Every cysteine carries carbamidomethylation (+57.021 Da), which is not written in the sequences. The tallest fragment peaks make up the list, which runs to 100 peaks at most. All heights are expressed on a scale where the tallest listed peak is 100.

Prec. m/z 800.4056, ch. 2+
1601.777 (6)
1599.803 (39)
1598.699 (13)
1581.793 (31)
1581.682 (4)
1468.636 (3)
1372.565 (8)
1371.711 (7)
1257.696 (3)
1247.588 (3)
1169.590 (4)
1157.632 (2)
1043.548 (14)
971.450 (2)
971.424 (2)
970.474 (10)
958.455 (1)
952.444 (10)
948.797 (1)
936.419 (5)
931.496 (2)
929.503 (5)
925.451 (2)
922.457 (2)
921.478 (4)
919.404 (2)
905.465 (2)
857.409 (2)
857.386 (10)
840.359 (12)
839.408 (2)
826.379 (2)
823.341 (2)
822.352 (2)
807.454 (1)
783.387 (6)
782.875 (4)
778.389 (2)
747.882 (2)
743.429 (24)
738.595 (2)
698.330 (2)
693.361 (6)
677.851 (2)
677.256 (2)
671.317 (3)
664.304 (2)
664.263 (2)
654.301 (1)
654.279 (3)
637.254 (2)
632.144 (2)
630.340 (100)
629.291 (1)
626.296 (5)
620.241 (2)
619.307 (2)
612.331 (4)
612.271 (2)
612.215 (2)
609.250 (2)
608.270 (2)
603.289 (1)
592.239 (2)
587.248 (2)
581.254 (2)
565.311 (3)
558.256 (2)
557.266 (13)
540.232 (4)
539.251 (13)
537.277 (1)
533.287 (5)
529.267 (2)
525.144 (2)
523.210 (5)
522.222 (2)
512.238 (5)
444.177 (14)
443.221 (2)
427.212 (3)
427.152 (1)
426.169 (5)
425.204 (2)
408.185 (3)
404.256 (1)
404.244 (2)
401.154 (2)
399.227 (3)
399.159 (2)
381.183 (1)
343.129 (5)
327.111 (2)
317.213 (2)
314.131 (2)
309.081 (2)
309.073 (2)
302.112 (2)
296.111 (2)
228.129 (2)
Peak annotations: 314.131 int PES; 317.213 y3; 343.129 b3; 404.256 y4; 426.169 b4-H2O; 427.152 b4-NH3; 443.221 int NNTI; 444.177 b4; 529.267 a5; 533.287 y5; 539.251 b5-H2O; 540.232 b5-NH3; 557.266 b5; 612.331 y6-H2O; 630.340 y6; 654.279 b6-NH3; 671.317 b6; 677.851 y12-NH3^2; 743.429 y7; 840.359 b7-NH3; 857.386 b7; 929.503 y8; 970.474 b8; 1043.548 y9; 1257.696 y11; 1371.711 y12; 1599.803 precursor
ID: NNNTINWIPESIGK
Chance of being right: 99%
Calculated mass: 1598.8053 Da | Mass error: -5.4 ppm | Explained intensity: 58% | Bond coverage: 10 of 13 | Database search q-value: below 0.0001 | Measured neutral mass: 1598.797 Da

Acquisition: Proteins were cut into peptides with trypsin.